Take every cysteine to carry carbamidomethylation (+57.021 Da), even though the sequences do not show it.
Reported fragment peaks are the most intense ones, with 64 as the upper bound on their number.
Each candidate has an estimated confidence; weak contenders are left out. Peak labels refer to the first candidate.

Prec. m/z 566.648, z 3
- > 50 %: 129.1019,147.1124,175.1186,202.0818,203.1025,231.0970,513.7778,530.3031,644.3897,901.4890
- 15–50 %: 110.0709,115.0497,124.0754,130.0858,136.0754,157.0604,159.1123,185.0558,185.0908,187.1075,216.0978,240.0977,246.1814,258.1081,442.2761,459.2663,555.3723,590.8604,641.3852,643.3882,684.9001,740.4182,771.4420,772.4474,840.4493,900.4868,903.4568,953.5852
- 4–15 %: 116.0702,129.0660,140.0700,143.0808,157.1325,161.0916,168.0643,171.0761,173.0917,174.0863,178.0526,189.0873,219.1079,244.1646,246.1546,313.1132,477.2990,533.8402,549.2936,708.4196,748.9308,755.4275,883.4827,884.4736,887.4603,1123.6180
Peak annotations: y1-H2O 129.1019, y1-NH3 130.0858, y1 147.1124, a2 174.0863, b2-NH3 185.0558, b2 202.0818, y2 246.1814, b3-NH3 313.1132, y8²⁺ 477.2990, y9²⁺ 533.8402, y10²⁺ 590.8604, y11²⁺ 641.3852, y12²⁺ 684.9001, y13-NH3²⁺ 740.4182, y13²⁺ 748.9308, y8 953.5852
Matches:
#1 SNQSTNINQRPIVVK - 99%
PTMs: none | Calculated mass: 1696.9220 Da | Matched intensity: 28% | Bonds covered: 8 of 14 | Measured neutral mass: 1696.922 Da | Residues the ladder does not order: S1-N2, N8-V13

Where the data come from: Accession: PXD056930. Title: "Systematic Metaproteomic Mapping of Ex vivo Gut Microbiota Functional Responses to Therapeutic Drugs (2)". Proteolysis: trypsin. Fragmentation: HCD; instrument: Orbitrap Exploris 480.